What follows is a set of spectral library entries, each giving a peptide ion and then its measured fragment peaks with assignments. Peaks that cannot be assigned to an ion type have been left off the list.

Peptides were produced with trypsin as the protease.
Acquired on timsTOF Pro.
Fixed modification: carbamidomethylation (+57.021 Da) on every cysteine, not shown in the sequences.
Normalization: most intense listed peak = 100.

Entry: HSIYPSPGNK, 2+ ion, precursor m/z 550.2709
301.146 <7> y3-17
338.183 <10> b3
415.227 <15> y4
473.243 <14> y9-17^2
483.226 <5> b4-18
501.245 <6> b4
502.251 <16> y5
541.267 <5> precursor-18^2
541.768 <16> precursor-17^2
582.282 <5> y6-17
598.288 <6> b5
599.307 <100> y6
667.308 <20> b6-18
685.320 <12> b6
762.370 <21> y7
839.393 <7> b8
875.453 <29> y8
945.453 <5> y9-17
962.499 <11> y9
Confidence in the match: almost certain, 99%

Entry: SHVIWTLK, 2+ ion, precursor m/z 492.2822
225.093 <62> b2
260.194 <8> y2
324.164 <83> b3
361.241 <30> y3
399.235 <15> int(VIW)
409.253 <9> a4
437.245 <83> b4
448.766 <29> y7^2
500.283 <17> int(VIWT)
547.312 <63> y4
623.325 <26> b5
642.385 <9> y5-18
643.380 <8> y5-17
660.402 <55> y5
741.456 <12> y6-18
759.463 <100> y6
Confidence in the match: almost certain, 99%